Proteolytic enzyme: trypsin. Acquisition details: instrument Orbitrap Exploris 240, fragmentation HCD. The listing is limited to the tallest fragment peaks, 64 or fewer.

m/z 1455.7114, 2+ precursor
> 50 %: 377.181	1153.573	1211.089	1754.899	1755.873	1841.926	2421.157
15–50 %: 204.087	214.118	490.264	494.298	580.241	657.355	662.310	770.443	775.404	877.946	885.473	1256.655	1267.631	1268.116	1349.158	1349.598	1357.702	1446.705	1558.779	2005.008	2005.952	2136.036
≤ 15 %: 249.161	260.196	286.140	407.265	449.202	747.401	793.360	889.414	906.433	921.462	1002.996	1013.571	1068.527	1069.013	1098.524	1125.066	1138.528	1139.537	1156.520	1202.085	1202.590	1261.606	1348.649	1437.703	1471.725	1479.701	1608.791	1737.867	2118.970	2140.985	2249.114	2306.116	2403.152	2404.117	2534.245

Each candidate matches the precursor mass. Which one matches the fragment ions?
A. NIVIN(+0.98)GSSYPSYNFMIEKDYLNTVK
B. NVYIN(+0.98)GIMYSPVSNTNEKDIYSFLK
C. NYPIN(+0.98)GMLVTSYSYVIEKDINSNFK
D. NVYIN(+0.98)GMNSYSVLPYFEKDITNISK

Best fit: B
Matched fragment ions of the b and y series: 0 for A, 36 for B, 0 for C and 15 for D.

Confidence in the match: 99%
Labelled peaks: [(260.196, "y2"), (407.265, "y3"), (494.298, "y4"), (657.355, "y5"), (770.443, "y6"), (885.473, "y7"), (1013.571, "y8"), (1256.655, "y10"), (1357.702, "y11"), (1471.725, "y12"), (1558.779, "y13"), (1754.899, "y15"), (877.946, "y15^2+"), (1841.926, "y16"), (921.462, "y16^2+"), (2005.008, "y17"), (1002.996, "y17^2+"), (2136.036, "y18"), (1068.527, "y18^2+"), (2249.114, "y19"), (1125.066, "y19^2+"), (2306.116, "y20"), (1153.573, "y20^2+"), (2421.157, "y21"), (1211.089, "y21^2+"), (2534.245, "y22"), (1267.631, "y22^2+"), (1349.158, "y23^2+"), (214.118, "b2"), (377.181, "b3"), (490.264, "b4"), (662.310, "b6"), (775.404, "b7"), (906.433, "b8"), (1156.520, "b10"), (2140.985, "b19"), (1737.867, "y15-NH3"), (2118.970, "y18-NH3"), (2403.152, "y21-H2O"), (2404.117, "y21-NH3"), (1202.085, "y21-H2O^2+"), (1202.590, "y21-NH3^2+"), (889.414, "b8-NH3"), (1138.528, "b10-H2O"), (747.401, "a7"), (1446.705, "p-H2O^2+"), (286.140, "int. IN(+0.98)G"), (449.202, "int. YIN(+0.98)G"), (1139.537, "b10-H2O isotope")]